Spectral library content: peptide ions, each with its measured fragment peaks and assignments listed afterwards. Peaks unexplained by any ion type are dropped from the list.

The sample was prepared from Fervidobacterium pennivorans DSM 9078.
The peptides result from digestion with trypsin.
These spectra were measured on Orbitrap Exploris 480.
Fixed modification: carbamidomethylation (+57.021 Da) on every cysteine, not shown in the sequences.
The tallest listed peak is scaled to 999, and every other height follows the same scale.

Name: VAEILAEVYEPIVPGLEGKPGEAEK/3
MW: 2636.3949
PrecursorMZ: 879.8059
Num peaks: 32
129.102 48 y1-H2O
136.076 98 imm Y
143.118 89 a2
171.113 253 b2
183.149 151 PI-CO internal
201.086 108 AE internal
211.143 231 PI internal
227.176 48 IL internal
293.114 61 YE internal
300.155 417 b3
310.212 135 PIV internal
314.171 162 AEI internal
385.247 67 a4
390.168 56 YEP internal
392.180 53 EVY internal
413.239 178 b4
427.254 107 AEIL internal
526.318 63 b5
582.328 106 PGLEGK internal
606.315 249 y12++
630.305 175 y6
655.852 52 y13++
656.353 62 y13++ isotope
726.401 75 b7
760.916 169 y15++
815.425 83 y8
825.454 61 y16++
944.475 59 y9
1193.613 51 y12-H2O
1211.626 999 y12
1310.698 125 y13
1520.832 224 y15
Conf.: 0.99

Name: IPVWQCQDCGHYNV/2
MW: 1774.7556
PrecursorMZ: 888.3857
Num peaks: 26
136.076 282 imm Y
159.091 454 imm W
169.133 641 PV-CO internal
183.149 556 a2
197.128 513 PV internal
211.144 999 b2
278.112 154 YN internal
310.212 363 b3
315.146 234 WQ internal
383.209 324 PVW internal
468.295 187 a4
496.292 185 b4
511.268 285 PVWQ internal
691.285 342 b11++
749.305 266 y6
774.316 191 y12-H2O++
831.846 278 y13++
1135.403 164 y9-NH3
1152.419 411 y9
1244.534 170 b10
1263.461 309 y10-NH3
1280.480 230 y10
1449.531 179 y11-NH3
1466.552 469 y11
1565.633 160 y12
1566.631 209 y12 isotope
Conf.: 0.99

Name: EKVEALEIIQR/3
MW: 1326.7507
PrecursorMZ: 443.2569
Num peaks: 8
175.119 999 y1
303.178 379 y2
377.235 290 y6-H2O++
416.262 699 y3
437.251 232 precursor-H2O+++
529.347 498 y4
658.384 503 y5
771.473 460 y6
Conf.: 0.98

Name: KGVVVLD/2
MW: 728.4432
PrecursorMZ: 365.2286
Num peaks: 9
134.045 890 y1
169.097 193 b2-NH3
247.129 221 y2
256.165 157 GVV internal
285.192 201 b3
356.266 144 a4
384.260 712 b4
455.334 370 a5
483.328 999 b5
Conf.: 0.95

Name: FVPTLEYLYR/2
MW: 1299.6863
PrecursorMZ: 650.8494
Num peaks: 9
120.081 562 imm F
136.076 999 imm Y
175.119 186 y1
219.149 406 a2
527.781 163 y8++
614.329 160 y4
856.449 364 y6
957.503 385 y7
1054.556 569 y8
Conf.: 0.99